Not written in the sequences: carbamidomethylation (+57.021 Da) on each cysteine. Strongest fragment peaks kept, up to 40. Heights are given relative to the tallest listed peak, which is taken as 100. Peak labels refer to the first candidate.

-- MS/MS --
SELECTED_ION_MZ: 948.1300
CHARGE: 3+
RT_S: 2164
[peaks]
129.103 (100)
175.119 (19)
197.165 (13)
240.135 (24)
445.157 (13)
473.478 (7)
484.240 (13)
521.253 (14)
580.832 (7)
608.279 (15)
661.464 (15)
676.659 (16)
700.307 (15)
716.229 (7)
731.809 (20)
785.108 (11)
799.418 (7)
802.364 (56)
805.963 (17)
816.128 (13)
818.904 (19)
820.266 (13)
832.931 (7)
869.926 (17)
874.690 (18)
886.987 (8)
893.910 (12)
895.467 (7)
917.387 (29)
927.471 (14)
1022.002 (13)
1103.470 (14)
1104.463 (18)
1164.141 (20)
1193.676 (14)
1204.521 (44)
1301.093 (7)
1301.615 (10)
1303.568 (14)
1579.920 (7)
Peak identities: {"175.12": "y1", "445.16": "internal-GEEE", "484.24": "internal-KPEE", "521.25": "y5", "608.28": "y6", "799.42": "b7", "802.36": "y8", "893.91": "y16++", "917.39": "y9", "927.47": "b8", "1022.00": "y18++", "1103.47": "y10", "1204.52": "y11", "1303.57": "y12"}
Top hit: KIGEEEIQKPEEKVTWDGHSGSMAR with an M+1 precursor 75%; or KIGEEEIQ[Deamidated]KPEEKVTWDGHSGSMAR 15%
Source protein: Splicing factor 3A subunit 1 (SF3A1, Q15459)

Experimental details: Sampled organism(s): Homo sapiens. Experimental condition: material: peripheral blood mononuclear cells; treatment: untreated control; extract: nuclear proteins; method: Q Exactive LC-MS/MS. The peptides come from proteins digested with trypsin. Fragmented by HCD.